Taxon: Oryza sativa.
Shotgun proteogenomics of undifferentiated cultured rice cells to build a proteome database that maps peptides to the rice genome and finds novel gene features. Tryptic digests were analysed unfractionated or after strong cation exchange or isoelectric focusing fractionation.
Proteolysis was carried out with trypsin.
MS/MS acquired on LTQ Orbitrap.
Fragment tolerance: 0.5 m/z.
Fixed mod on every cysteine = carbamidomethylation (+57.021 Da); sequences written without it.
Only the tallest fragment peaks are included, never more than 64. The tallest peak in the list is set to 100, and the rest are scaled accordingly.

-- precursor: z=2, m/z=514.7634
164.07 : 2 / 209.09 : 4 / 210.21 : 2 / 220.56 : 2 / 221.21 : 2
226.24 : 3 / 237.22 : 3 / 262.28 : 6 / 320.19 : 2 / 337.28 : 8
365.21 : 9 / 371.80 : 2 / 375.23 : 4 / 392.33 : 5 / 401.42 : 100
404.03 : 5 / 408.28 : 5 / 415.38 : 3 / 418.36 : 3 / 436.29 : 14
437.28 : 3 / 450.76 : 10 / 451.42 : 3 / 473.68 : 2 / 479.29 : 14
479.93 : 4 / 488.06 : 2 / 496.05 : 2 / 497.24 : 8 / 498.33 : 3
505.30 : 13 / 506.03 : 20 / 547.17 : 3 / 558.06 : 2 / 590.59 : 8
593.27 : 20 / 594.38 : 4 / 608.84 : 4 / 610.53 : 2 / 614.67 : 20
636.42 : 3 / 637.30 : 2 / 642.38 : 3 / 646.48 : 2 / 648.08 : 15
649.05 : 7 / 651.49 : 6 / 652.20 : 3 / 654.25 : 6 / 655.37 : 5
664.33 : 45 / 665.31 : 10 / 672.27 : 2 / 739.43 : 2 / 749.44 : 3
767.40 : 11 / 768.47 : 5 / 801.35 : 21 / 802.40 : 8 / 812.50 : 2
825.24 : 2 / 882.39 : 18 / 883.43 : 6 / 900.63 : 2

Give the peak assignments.
337.28	a4+
365.21	b4+
375.23	y3+
401.42	y7++
436.29	b5+
437.28	b5+ M+1
450.76	y8++
479.29	y9++
505.30	b6-H2O+
506.03	prec-H2O++
593.27	y5+
594.38	y5+ M+1
654.25	b7+
664.33	y6+
665.31	y6+ M+1
749.44	b8-H2O+
767.40	b8+
768.47	b8+ M+1
801.35	y7+
802.40	y7+ M+1
882.39	b9+

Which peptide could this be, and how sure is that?
AGVHASMLDK (prob. 0.99)

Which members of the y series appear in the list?
y3, y5, y6, y7, y8 and y9.

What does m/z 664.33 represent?
Ion: y6+. m/z: 664.33. Corresponds to the last 6 residues (ASMLDK), charge 1+.

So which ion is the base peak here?
m/z 401.42 = y7++; the last 7 residues (HASMLDK), charge 2+.